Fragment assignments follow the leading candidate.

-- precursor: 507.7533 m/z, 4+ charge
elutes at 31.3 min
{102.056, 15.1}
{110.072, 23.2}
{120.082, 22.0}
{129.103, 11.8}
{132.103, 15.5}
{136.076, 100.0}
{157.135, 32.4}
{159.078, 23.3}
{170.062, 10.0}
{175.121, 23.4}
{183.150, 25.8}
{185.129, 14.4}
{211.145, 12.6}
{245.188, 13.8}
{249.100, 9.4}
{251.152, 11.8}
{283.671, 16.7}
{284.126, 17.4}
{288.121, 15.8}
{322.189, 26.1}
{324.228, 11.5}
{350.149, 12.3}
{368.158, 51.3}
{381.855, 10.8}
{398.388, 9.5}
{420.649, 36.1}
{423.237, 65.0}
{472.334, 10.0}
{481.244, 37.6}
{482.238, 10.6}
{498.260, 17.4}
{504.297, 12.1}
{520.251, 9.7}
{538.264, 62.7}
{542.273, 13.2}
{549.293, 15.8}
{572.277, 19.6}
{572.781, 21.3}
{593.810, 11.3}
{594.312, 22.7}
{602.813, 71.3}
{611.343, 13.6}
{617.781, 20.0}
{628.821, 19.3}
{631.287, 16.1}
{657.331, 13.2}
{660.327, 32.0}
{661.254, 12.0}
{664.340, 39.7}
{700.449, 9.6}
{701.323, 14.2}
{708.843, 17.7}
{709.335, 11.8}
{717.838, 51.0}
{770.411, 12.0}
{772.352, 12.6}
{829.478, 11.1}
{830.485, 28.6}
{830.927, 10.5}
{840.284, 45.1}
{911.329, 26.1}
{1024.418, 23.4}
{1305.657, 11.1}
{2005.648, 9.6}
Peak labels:
  175.12 y1 +R
  322.19 y2 +F
  423.24 y3 +T
  538.26 y4 +D
  701.32 y5 +Y
  602.81 y9++
  660.33 y10++ +D
  717.84 y11++ +D
  830.93 y13++ +LI
  368.16 b3 +TEH
  481.24 b4 +L
  572.28 b9++
  381.86 b9+++
  628.82 b10++ +L
  664.34 b11++ +A
  520.25 y4-H2O
  593.81 y9-H2O++
  350.15 b3-H2O
  157.14 int. LA-CO
  185.13 int. LA
  251.15 int. HL
  504.30 int. YRLA
  102.06 imm E
  110.07 imm H
  120.08 imm F
  136.08 imm Y
  572.78 b9++ iso1
Hits:
1) TEHLIDDYRLAYDTFR (99%)
Calculated mass: 2026.9749 Da; Matched intensity: 57%; Bond coverage: 12 of 15; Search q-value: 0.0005; Cleavage: one end was not made by the enzyme; Stretches of unproven order: T1-H3, Y8-R9

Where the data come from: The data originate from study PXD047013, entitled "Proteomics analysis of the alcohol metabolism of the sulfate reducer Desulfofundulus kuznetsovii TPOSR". The sample was sourced from Desulfofundulus sp. TPOSR. Protein cleavage by trypsin. Spectra were recorded on Orbitrap Exploris 480 using HCD fragmentation.